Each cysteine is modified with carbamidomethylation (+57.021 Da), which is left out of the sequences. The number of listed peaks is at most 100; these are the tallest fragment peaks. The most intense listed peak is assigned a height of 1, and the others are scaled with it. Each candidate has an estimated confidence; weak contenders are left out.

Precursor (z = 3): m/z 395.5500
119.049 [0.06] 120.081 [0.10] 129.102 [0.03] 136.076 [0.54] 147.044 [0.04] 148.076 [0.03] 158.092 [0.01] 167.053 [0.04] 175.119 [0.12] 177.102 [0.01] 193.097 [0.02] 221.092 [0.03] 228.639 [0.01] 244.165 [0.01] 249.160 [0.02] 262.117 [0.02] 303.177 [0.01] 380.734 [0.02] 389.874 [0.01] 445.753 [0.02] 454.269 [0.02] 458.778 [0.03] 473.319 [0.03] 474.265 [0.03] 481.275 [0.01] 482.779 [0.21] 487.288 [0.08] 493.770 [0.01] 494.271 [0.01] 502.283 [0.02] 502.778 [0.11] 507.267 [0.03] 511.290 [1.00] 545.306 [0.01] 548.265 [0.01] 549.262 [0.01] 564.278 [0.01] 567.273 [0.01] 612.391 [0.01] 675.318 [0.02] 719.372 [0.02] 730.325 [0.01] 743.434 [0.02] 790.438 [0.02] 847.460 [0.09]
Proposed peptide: YGGFMRGLKR [almost certain]
Monoisotopic mass: 1183.6284 Da
Precursor mass error: -0.2 ppm
Share of listed intensity explained: 78%
Cleavages seen: 6 of 9
Source protein: Proenkephalin-A (PENK, P01210)
Protein positions: 186-195
Order not shown by the fragments: M5-R6, G7-K9
Fragment matches: 120.081 immonium F, 136.076 immonium Y, 158.092 y1-NH3, 175.119 y1, 193.097 a2, 221.092 b2, 262.117 internal GGF, 380.734 y6++, 389.874 p-NH3+++, 445.753 y7-NH3++, 454.269 y7++, 473.319 y4, 474.265 y8-NH3++, 482.779 y8++, 502.778 y9-NH3++, 511.290 y9++, 612.391 y5-NH3, 743.434 y6-NH3

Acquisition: The sample is from Homo sapiens. For digestion, trypsin was used. Precursor fragmentation: HCD.